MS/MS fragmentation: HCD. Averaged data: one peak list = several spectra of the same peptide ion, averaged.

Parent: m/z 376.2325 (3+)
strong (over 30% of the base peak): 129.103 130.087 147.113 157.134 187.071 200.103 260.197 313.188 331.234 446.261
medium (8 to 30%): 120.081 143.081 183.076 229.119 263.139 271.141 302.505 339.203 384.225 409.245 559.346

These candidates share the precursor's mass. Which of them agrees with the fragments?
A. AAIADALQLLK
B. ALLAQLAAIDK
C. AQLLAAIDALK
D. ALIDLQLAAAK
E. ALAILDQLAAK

AQLLAAIDALK, listed as C.

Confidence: 0.99
Assignments: 129.103 is y1-H2O, 130.087 is y1-NH3, 143.081 is int AA, 147.113 is y1, 183.076 is b2-NH3, 187.071 is int DA, 200.103 is b2, 229.119 is int ID, 260.197 is y2, 313.188 is b3, 331.234 is y3, 409.245 is b4-NH3, 446.261 is y4, 559.346 is y5